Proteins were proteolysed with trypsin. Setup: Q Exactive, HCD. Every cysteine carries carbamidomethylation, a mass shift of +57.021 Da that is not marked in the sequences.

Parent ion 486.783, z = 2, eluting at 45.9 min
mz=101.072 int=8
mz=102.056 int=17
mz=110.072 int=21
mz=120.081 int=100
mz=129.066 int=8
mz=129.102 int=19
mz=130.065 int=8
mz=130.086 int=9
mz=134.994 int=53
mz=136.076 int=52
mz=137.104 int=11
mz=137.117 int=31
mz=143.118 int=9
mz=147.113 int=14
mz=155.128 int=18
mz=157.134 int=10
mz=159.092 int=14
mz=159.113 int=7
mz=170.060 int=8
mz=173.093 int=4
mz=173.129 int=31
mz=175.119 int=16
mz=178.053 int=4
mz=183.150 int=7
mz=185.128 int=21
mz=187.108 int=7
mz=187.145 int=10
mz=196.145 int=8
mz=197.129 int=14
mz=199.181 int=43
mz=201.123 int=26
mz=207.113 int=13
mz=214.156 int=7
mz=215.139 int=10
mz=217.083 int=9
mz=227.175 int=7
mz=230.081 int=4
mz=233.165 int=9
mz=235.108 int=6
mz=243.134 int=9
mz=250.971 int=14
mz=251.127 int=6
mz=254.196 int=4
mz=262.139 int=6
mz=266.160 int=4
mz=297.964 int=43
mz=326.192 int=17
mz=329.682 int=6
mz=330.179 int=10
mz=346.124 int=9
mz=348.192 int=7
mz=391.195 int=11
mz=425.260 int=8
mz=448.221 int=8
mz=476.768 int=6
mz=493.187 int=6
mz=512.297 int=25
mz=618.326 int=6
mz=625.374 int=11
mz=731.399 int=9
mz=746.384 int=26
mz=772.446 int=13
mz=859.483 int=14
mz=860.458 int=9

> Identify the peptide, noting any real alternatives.
LSFISVGNK(+8.01) (confidence 99%)

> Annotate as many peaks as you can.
[(120.081, "immonium F"), (137.117, "y1-H2O"), (173.129, "a2"), (201.123, "b2"), (512.297, "y5"), (155.128, "y1"), (326.192, "y3"), (859.483, "y8"), (772.446, "y7"), (625.374, "y6"), (330.179, "b3-H2O"), (425.260, "y4"), (348.192, "b3")]

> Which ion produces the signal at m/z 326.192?
The signal at m/z 326.192 is annotated y3: the last 3 residues (GNK), charge 1+.

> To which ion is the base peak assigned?
m/z 120.081: immonium F, the immonium ion of phenylalanine.

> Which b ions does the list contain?
b2 and b3.